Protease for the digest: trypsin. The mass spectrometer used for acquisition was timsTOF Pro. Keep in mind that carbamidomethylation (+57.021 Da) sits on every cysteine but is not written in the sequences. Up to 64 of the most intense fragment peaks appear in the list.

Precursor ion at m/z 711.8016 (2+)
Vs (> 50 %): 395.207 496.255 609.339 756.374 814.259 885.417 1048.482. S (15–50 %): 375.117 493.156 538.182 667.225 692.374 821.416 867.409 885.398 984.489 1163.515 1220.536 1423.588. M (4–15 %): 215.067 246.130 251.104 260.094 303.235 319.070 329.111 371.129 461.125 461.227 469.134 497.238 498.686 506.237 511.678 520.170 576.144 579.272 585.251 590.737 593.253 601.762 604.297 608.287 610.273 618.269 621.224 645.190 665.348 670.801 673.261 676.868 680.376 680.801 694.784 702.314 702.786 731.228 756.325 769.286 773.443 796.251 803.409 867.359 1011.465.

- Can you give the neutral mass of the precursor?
  The m/z less the proton mass (1.00728), all multiplied by 2, is 1421.589 Da.

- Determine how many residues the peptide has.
  Peptide length = 12 residues.

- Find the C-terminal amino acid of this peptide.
  It is arginine (R).

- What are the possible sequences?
  DSGDYEM(+15.99)ITGYR (prob. 99%)

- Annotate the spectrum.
  b4 375.117 | y3 395.207 | y4 496.255 | b5-H2O 520.170 | b5 538.182 | y10-H2O^2+ 601.762 | y5 609.339 | b6 667.225 | y6-CH4SO 692.374 | y6 756.374 | b7-H2O 796.251 | b7 814.259 | y7-CH4SO 821.416 | y7-H2O 867.409 | y7 885.417 | y8-CH4SO 984.489 | y8 1048.482 | y9 1163.515 | y10 1220.536

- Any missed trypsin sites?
  Zero.

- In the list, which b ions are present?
  b4, b5, b6 and b7.